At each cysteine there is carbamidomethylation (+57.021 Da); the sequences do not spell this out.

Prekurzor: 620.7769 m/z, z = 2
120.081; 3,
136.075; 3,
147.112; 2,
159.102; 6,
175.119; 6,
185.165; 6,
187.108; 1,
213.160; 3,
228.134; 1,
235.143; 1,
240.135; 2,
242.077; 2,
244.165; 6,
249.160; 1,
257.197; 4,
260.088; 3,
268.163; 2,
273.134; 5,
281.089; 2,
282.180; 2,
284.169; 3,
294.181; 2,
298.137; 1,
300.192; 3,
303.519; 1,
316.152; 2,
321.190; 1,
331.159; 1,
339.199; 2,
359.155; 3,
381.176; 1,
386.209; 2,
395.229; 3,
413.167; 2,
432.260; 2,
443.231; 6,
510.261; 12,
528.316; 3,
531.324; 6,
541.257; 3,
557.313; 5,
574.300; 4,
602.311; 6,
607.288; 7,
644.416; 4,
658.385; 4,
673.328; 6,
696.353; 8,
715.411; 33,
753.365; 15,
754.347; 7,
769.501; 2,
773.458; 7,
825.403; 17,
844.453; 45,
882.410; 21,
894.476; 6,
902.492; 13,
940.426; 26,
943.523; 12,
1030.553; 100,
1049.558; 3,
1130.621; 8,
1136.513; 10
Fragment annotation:
* 147.112 = y1 +K
* 294.181 = y2 +F
* 395.229 = y3 +T
* 510.261 = y4 +D
* 696.353 = y6 +SV
* 825.403 = y7 +E
* 940.426 = y8 +D
* 273.134 = a2
* 120.081 = immonium F
Candidates: {"NWDESVDTFK": "99%"}
Theoretical neutral mass: 1239.5408 Da; Mass error: -1.2 ppm; Intensity explained: 16%; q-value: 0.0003; Protein: Prostaglandin E synthase 2 (CHLRE_07g319100v5, A0A2K3DIW8); Organism: Chlamydomonas reinhardtii; Precursor neutral mass: 1239.539 Da

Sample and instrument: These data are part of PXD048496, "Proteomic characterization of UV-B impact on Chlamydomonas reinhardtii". Sample origin: Chlamydomonas reinhardtii. Experimental condition: material: cells, membrane-enriched pellet; treatment: UV-B; time: 16 h; medium: High Salt Medium. Enzyme used for proteolysis: trypsin. The instrument was Q Exactive HF.